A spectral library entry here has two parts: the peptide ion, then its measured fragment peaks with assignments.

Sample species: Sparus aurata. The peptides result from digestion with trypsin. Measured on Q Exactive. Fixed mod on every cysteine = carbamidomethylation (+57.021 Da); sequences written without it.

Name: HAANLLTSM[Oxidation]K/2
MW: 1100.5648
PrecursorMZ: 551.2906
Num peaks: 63
84.0449 263
84.0813 659 K-NH3 immonium
86.0969 895 L/I immonium
87.0555 74 N immonium
88.0398 90
101.0712 230
102.0553 108
104.0531 64 M immonium
110.0715 999 H immonium
120.0809 114
129.0657 63
129.1022 795 y1-H2O
130.0862 271 y1-NH3
136.0756 172
138.0659 103
141.1022 65
143.1180 66
147.1125 406 y1
155.0815 62
167.0553 64
171.0761 63
175.1186 258
181.1080 289 a2
185.1642 73
186.0868 142
187.1078 73
196.5509 79
197.4608 62
199.1076 167
199.1801 233
200.1384 78
201.1230 74
202.4269 58
204.1340 65
209.1030 590 b2
213.0862 67
216.0970 74
226.1554 65
227.1034 64
236.6655 71
239.0943 90
240.1339 84
244.1648 155
258.1447 70
262.1287 106 b3-H2O
288.2032 92
294.1465 82 y2
317.1820 147 y3-CH4SO
319.1577 90
340.1447 66
362.2015 108
381.1772 91 y3
418.2269 77 y4-CH4SO
425.9511 63
436.2334 122
482.2264 86 y4
519.2917 295 precursor-CH4SO^2
525.2657 93
661.8050 243
829.4738 207 y8-CH4SO
875.4605 79 y8-H2O
893.4766 83 y8
900.5047 111
Assignment confidence: almost certain, 99%

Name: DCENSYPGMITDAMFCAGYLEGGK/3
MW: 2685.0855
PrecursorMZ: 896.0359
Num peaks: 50
204.1340 122 y2
216.9495 112
216.9596 146
217.0824 115 int(TD)
258.1274 173
261.1555 640 y3
275.8156 102
276.0645 322 b2
283.0279 137
286.1213 373 int(PGM)
288.1186 220 int(TDA)
290.0796 175 int(CE)
312.3897 116
314.0974 186
371.2109 292
372.1870 310 y4-H2O
381.7285 116
383.3451 128
390.1977 454 y4
399.2040 183 int(PGMI)
404.1222 120 int(CEN)
470.8665 131
482.2427 181
500.2540 160 int(PGMIT)
503.2816 498 y5
505.9904 122
508.1447 126
576.5536 140
588.1713 175 b5-H2O
606.1804 184 b5
610.6848 130
615.2800 406 int(PGMITD)
625.2666 132
666.3457 188 y6
677.4938 123
686.3146 285
723.3665 999 y7
751.2330 289 b6-H2O
769.2478 220 b6
786.2211 151
794.4052 639 y8
954.4333 977 y9
1055.3632 162
1101.4980 946 y10
1232.5446 390 y11
1303.5762 269 y12
1418.6113 238 y13
1519.6547 161 y14
1520.6611 366
2540.5276 153
Assignment confidence: almost certain, 99%